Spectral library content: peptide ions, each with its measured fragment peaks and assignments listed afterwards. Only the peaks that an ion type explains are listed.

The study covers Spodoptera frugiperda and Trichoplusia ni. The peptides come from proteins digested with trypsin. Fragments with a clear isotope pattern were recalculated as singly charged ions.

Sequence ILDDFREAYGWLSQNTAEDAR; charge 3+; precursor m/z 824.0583
120.081 5 F immonium
136.076 11 Y immonium
159.092 37 W immonium
173.129 6 internal LS-CO
175.119 8 y(1)+
199.181 15 a(2)+
201.123 4 internal LS
216.098 6 internal SQ
227.176 5 b(2)+
244.108 4 internal GW
246.156 46 y(2)+
361.184 8 y(3)+
490.227 6 y(4)+
561.263 19 y(5)+
644.305 4 y(6)-H2O+
662.311 19 y(6)+
759.331 10 y(7)-NH3+
776.355 43 y(7)+
887.384 11 y(8)-NH3+
889.436 6 b(7)+
904.418 21 y(8)+
960.474 12 b(8)+
973.433 6 y(9)-H2O+
974.421 17 y(9)-NH3+
991.445 100 y(9)+
1104.529 29 y(10)+
1152.570 8 a(10)+
1180.563 75 b(10)+
1338.649 39 a(11)+
1366.644 49 b(11)+
1451.743 8 a(12)+
1479.741 7 b(12)+
2013.939 19 y(17)+
2128.971 5 y(18)+
2244.006 25 y(19)+
2357.084 15 y(20)+
Assignment confidence: 0.99